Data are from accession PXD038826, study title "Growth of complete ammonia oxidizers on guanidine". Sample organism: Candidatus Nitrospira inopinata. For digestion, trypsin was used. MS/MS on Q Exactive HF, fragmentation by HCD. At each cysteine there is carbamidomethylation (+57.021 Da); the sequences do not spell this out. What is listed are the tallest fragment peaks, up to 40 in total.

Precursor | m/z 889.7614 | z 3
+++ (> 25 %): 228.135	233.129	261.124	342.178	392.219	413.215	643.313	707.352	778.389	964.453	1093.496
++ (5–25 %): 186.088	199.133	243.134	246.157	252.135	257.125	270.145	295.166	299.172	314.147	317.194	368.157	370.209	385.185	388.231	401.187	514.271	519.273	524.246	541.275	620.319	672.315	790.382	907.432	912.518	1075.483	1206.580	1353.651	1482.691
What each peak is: y(2) +AR 246.157, y(3) +A 317.194, y(4) +A 388.231, y(5) +M 519.273, y(6) +T 620.319, y(7) +S 707.352, y(8) +A 778.389, y(9) +E 907.432, y(10) +G 964.453, y(11) +E 1093.496, y(12) +L 1206.580, y(13) +F 1353.651, y(14) +E 1482.691, b(2) +[Carbamyl]-LA 228.135, b(3) +N 342.178, b(4) +A 413.215, b(5) +Q 541.275, b(6) +M 672.315, y(11)-H2O 1075.483, b(5)-NH3 524.246, internal-AN 186.088, internal-LE 243.134, internal-PAT-H2O 252.135, internal-ANA 257.125, internal-PAT 270.145, internal-NAQ 314.147, internal-ANAQ 385.185, internal-MPAT 401.187, internal-PATML 514.271, internal-PATMLE 643.313
Peptide call: [Carbamyl]-LANAQMPATMLEFLEGEASTMAAAR (confidence 90%)
Mods: carbamylation on the N-terminus; Molecular formula: C112H183N31O38S3; Monoisotopic mass: 2666.2502 Da; Precursor mass error: +4.5 ppm; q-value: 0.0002; Stretches of unproven order: L1-A2, P7-L11, A24-R25